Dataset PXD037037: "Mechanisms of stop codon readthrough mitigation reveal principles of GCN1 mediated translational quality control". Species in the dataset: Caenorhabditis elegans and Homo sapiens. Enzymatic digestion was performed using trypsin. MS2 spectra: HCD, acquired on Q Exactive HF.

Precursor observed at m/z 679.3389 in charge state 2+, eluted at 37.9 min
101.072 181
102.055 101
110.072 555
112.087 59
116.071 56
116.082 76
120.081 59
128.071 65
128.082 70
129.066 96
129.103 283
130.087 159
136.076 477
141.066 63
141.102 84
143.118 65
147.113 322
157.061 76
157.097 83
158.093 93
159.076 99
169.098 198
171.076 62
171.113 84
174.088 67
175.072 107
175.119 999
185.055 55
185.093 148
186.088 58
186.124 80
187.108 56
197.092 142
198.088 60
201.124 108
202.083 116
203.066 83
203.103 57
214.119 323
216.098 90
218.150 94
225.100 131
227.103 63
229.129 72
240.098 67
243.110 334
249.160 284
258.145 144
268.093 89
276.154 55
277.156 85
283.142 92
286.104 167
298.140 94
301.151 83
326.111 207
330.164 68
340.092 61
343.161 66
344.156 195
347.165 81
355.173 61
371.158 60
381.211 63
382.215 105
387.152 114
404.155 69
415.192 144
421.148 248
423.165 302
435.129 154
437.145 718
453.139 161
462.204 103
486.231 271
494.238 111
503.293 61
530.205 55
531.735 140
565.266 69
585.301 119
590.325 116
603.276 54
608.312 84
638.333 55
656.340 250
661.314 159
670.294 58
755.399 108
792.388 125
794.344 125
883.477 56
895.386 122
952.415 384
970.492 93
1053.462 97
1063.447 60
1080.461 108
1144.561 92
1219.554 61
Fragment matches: 243.110 [y2] | 344.156 [y3] | 415.192 [y4] | 486.231 [y5] | 585.301 [y6] | 656.340 [y7] | 755.399 [y8] | 883.477 [y9] | 970.492 [y10] | 1144.561 [y12] | 214.119 [b2] | 301.151 [b3] | 603.276 [b6] | 225.100 [y2-H2O] | 638.333 [y7-H2O] | 197.092 [b2-NH3] | 283.142 [b3-H2O] | 371.158 [b4-NH3] | 186.124 [a2] | 101.072 [imm Q] | 110.072 [imm H]
Peptide: VNSSSQVAVAATHS - near certain
Modifications: none | Elemental formula: C55H92N18O22 | Theoretical neutral mass: 1356.6634 Da | Error: -0.1 ppm | Intensity explained: 25% | Bond coverage: 11 of 13 | Specificity: one end was not made by the enzyme | Order taken from the database: V1-N2, H13-S14